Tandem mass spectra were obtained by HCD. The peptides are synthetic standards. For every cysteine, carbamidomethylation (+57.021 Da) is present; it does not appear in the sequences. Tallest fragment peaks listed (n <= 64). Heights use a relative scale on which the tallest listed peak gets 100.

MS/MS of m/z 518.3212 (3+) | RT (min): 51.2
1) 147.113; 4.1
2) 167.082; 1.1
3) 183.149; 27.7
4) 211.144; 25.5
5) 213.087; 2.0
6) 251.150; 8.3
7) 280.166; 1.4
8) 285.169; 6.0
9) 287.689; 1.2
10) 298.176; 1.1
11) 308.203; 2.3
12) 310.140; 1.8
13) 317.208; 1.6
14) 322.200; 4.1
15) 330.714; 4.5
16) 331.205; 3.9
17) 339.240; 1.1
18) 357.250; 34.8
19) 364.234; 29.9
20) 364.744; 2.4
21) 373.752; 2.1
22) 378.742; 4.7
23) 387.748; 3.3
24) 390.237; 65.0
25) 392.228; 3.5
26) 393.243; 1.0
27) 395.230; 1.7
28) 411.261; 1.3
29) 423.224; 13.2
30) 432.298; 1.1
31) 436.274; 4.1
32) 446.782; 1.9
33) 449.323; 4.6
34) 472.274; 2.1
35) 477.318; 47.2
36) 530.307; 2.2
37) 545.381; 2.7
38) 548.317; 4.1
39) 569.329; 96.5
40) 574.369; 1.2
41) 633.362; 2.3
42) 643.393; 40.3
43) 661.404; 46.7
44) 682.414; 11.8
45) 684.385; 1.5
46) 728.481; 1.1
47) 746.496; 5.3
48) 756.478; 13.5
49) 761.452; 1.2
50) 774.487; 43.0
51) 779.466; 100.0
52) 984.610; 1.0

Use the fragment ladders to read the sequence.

The 3+ precursor ion, m/z 518.3212, has neutral mass 1551.942 Da.

y series read C-terminus first; origin at water plus a proton (19.018):
y1 147.113: +128.095 = K
y3 357.250: +210.137 = perhaps L/I + P (order unknown)
y4 472.274: +115.024 = D
y5 569.329: +97.055 = P
y6 682.414: +113.085 = L/I
y7 779.466: +97.052 = P
Between the last y ion and the whole peptide (MH+): 773.48 = an open gap

b ions, from the N-terminus, starting at a proton (1.007):
b2 251.150: +250.143 = perhaps H + L/I (order unknown)
b3 364.234: +113.084 = L/I
b4 477.318: +113.084 = L/I
b5 574.369: +97.051 = P
b6 661.404: +87.035 = S
b7 774.487: +113.083 = L/I

These singly charged ions give only part of the sequence: [250.143]LLPSLPLPD[210.137]K. Each L may be isoleucine.

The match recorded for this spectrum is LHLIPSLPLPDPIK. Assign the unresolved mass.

250.143: LH, 250.143 by calculation
210.137: PI, 210.137 by calculation
Its calculated mass is 1551.939 Da, and the precursor gives 1551.942.

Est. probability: 99%
Fragment annotation: {"y_1": 147.113, "int(IP-CO)": 183.149, "int(IP)": 211.144, "int(PD)": 213.087, "b_2": 251.150, "int(IPS-H2O)": 280.166, "y_5++": 285.169, "b_5++": 287.689, "int(IPS)": 298.176, "int(PDP)": 310.140, "b_6-H2O++": 322.200, "b_6++": 331.205, "y_3-H2O": 339.240, "y_3": 357.250, "b_3": 364.234, "b_7-H2O++": 378.742, "b_7++": 387.748, "y_7++": 390.237, "int(PSLP)": 395.230, "int(LIPS)": 411.261, "int(PLPD)": 423.224, "b_8++": 436.274, "y_8++": 446.782, "a_4": 449.323, "y_4": 472.274, "b_4": 477.318, "y_10-NH3++": 530.307, "y_5": 569.329, "b_5": 574.369, "int(PLPDPI)": 633.362, "b_6-H2O": 643.393, "b_6": 661.404, "y_6": 682.414, "a_7": 746.496, "b_7-H2O": 756.478, "y_7-H2O": 761.452, "b_7": 774.487, "y_7": 779.466}